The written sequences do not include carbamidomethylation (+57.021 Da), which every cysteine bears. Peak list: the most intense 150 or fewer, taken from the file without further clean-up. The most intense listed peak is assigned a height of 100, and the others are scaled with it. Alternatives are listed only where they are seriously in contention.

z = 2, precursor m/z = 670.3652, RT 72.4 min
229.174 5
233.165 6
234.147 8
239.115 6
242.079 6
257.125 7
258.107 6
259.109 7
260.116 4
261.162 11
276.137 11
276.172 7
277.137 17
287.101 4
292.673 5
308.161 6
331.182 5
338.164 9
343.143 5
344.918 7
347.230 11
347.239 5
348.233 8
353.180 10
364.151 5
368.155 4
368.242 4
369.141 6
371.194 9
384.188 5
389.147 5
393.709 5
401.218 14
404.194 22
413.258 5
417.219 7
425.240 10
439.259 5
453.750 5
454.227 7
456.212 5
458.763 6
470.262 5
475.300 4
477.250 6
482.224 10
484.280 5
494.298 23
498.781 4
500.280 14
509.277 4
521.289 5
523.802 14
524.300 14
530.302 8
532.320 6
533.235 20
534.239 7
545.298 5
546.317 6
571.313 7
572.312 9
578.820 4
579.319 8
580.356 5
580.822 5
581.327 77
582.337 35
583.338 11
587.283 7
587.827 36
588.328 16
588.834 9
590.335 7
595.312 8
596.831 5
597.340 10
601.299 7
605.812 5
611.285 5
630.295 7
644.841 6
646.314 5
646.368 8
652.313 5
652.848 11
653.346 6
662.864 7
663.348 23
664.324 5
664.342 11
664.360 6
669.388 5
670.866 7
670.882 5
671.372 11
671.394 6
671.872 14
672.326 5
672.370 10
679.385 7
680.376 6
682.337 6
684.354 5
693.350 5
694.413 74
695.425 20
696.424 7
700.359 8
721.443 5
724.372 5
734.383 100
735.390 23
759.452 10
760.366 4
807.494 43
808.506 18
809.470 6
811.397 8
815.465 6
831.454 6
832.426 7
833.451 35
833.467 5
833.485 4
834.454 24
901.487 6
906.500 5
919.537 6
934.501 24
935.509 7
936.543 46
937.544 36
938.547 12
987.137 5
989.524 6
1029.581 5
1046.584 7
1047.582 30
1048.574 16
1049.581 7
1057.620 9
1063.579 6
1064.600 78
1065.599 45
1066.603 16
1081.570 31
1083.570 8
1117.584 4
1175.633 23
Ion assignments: 234.15 = y2, 347.23 = y3, 494.30 = y4, 581.33 = y5, 694.41 = y6, 807.49 = y7, 936.54 = y8, 1064.60 = y9, 596.83 = y10++, 276.14 = b2, 404.19 = b3, 533.24 = b4, 646.31 = b5, 1046.58 = y9-H2O, 1047.58 = y9-NH3, 523.80 = y9-H2O++, 587.83 = y10-H2O++, 259.11 = b2-NH3, 233.17 = FL-CO internal, 257.13 = QQ internal, 258.11 = QE internal, 261.16 = FL internal, 353.18 = QEL-H2O internal, 371.19 = QEL internal, 484.28 = QELI internal, 524.30 = y9-H2O++ isotope, 534.24 = b4 isotope, 588.33 = y10-H2O++ isotope, 588.83 = y10-H2O++ 2nd isotope, 937.54 = y8 isotope, 938.55 = y8 2nd isotope, 1065.60 = y9 isotope, 1066.60 = y9 2nd isotope
Proposed sequence: FQQELISFLSK - 0.99
PTMs: none; Theoretical neutral mass: 1338.7184 Da; Error: -1.9 ppm; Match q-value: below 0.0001; Precursor neutral mass: 1338.716 Da

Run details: The sample was prepared from Adineta vaga. Conditions of this sample: material: whole animal soluble protein extract. The sample was digested using trypsin. Analysis was carried out on timsTOF Pro.